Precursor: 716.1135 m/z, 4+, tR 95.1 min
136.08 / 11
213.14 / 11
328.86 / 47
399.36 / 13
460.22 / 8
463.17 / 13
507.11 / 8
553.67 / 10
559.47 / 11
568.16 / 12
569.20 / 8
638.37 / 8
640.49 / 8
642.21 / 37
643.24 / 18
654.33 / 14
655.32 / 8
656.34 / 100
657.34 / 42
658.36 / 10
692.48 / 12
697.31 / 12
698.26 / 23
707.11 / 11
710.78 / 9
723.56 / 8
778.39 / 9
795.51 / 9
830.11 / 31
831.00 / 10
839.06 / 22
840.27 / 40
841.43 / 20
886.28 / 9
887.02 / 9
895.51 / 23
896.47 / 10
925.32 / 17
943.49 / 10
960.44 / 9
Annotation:
y4: 460.22
y5 +V: 559.47
y6 +P: 656.34
y6^2+: 328.86
y9 +SSI: 943.49
b7: 840.27
b12^2+: 642.21
b13^2+ +Y: 723.56
b15^2+ +SG: 795.51
b16^2+ +S: 839.06
b17^2+ +L: 895.51
b18^2+ +E: 960.44
b18^3+: 640.49
y6-H2O: 638.37
b2-NH3: 213.14
b16-H2O^2+: 830.11
Imm-Y: 136.08
y6 M+1: 657.34
b7 M+1: 841.43
Top hit: KTDKYGFLGGSQYSGSLESSIPVDVAR
Est. probability: 0.99
Runners-up: n/a
Modified residues: none
Calculated monoisotopic mass: 2860.4243 Da
Precursor mass error: +0.2 ppm
Intensity explained: 65%
Backbone bonds with an ion: 10 of 26
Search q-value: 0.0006
Protein match: TBC1 domain family member 10B (Tbc1d10b, Q8BHL3)
Position in protein: 289-315

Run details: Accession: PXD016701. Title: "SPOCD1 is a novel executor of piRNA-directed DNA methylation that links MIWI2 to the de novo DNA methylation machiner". Sample origin: Mus musculus. E16.5 foetal testes (50 per replicate) lysed hypotonically, benzonase-treated, anti-HA magnetic bead IP, Rapigest elution, trypsin digestion, STAGE-tip desalting; nanoLC (50 cm EasySpray) on Orbitrap Fusion Lumos, label-free DDA. Sample conditions: material: foetal testis; time: embryonic day 16.5; genotype: wild type; treatment: benzonase; extract: anti-HA immunoprecipitation. Proteins were digested with trypsin. Spectra from Orbitrap Fusion Lumos, fragmentation method HCD. Fragment m/z values are accurate only to about 0.5.